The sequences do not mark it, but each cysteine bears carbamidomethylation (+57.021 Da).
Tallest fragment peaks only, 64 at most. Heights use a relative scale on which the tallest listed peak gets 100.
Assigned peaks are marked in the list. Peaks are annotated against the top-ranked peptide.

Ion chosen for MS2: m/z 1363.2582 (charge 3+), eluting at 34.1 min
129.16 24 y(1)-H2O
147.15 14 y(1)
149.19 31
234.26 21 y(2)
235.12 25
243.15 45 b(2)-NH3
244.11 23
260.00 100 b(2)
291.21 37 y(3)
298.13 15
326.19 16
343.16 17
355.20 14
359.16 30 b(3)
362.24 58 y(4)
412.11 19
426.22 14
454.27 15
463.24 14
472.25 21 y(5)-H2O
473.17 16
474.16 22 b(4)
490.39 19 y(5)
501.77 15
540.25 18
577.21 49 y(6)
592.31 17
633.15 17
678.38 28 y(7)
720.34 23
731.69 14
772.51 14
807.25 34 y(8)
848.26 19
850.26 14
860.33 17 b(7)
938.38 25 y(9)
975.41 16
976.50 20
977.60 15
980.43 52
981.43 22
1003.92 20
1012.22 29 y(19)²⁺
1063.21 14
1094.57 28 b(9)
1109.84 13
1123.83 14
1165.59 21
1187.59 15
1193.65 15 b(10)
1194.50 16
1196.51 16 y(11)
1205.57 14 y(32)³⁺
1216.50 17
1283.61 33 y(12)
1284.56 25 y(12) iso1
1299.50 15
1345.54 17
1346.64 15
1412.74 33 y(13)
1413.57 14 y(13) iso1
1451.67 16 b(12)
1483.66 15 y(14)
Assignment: MQVDQEEPHVEEQQQQTPAENKAESEEMETSQAGSK picked at isotope +1
Chance of being right: 50%
Alternative assignments: MQVDQEEPHVEEQQQQTPAEN(deam)KAESEEMETSQAGSK - 25%; none of these - 25%
The 1 Da shift has two readings: isotope or deamidation.
Measured neutral mass: 4086.753 Da (M+1 peak)

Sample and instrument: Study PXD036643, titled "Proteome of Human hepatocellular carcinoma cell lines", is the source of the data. Origin (species): Homo sapiens. Recorded for this sample: run type: fraction series; strain: HCCLM3; material: cultured cells; health: hepatocellular carcinoma; medium: DMEM with 10% fetal bovine serum; extract: whole-cell lysate tryptic peptides, high-pH reversed-phase fractionated; fraction: 1. Cleaved with trypsin. How were the spectra acquired? On Q Exactive HF, using HCD. Low-resolution MS/MS; allow 0.5 m/z on fragment masses.